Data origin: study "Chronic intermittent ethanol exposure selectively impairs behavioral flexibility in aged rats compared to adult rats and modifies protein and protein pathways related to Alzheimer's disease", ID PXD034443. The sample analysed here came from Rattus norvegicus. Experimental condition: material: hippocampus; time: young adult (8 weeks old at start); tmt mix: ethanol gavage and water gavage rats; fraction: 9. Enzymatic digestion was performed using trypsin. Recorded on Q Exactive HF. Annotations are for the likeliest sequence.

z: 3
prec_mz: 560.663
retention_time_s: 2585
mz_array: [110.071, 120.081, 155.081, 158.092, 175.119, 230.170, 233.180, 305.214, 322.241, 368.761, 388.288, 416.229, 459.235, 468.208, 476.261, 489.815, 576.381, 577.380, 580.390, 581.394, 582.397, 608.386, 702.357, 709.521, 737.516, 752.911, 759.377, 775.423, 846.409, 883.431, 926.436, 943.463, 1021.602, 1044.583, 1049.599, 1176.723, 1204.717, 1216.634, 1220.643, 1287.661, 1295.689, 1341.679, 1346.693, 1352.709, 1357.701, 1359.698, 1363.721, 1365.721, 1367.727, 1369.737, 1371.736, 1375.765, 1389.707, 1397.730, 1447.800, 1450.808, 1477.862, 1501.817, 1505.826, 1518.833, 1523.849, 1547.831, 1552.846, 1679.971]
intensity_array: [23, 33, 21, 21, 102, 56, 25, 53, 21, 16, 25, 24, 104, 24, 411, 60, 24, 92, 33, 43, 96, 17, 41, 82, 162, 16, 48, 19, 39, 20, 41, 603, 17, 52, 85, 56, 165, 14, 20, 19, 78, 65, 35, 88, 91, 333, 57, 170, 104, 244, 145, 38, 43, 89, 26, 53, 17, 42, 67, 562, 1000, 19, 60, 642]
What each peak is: [(120.081, "immonium F"), (158.092, "y1-NH3"), (175.119, "y1"), (305.214, "intact tag"), (459.235, "y4-NH3"), (468.208, "PSGPE internal"), (476.261, "y4"), (489.815, "b4^2+"), (702.357, "y6"), (709.521, "a1"), (737.516, "b1"), (759.377, "y7"), (846.409, "y8"), (926.436, "y9-NH3"), (943.463, "y9"), (1176.723, "a6"), (1204.717, "b6"), (1679.971, "parent")]
Best hit: [+304.2071]-K[+304.2071]PSGPEPGFR
Match probability: 0.99
Formula: C64[13C]14H124N16[15N]4O20
Calculated mass: 1678.9652 Da
Backbone bonds with an ion: 6 of 9
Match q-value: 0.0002
Precursor neutral mass: 1678.967 Da